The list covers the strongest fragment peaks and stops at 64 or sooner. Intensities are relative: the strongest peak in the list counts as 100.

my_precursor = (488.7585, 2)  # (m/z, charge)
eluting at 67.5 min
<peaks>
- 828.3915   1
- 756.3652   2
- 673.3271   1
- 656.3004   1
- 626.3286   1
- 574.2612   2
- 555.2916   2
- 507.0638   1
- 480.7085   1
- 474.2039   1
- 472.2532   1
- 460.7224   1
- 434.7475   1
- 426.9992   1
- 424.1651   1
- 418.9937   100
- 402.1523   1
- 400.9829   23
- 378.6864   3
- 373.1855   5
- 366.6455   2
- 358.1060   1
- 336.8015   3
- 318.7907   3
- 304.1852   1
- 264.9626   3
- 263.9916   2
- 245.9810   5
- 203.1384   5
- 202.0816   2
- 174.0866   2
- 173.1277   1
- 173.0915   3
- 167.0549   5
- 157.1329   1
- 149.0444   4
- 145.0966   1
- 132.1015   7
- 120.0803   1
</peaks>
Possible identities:
1. NSPFQVTAL (0.90)
Formula: C44H69N11O14
Theoretical neutral mass: 975.5025 Da
Mass error: -0.1 ppm
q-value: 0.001
Source protein: Filamin-A (FLNA, P21333)
Position in protein: 1733-1741
Explained peaks:
- y1, 132.1015
- y2, 203.1384
- y3, 304.1852
- b2, 202.0816
- b5, 574.2612
- b6, 673.3271
- b6-NH3, 656.3004
- b7-H2O, 756.3652
- b8-NH3, 828.3915
- a2, 174.0866
- imm F, 120.0803

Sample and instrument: Sampled organism(s): Homo sapiens. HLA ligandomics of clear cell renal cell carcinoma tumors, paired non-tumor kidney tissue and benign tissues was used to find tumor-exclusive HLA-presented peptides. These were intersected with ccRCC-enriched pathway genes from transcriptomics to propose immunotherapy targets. Sample conditions: material: tumor tissue; clinical group: clear cell renal cell carcinoma; extract: HLA class I peptides (W6/32 immunoprecipitation). These are peptides measured without any protease digest. How were the spectra acquired? On LTQ Orbitrap, using HCD.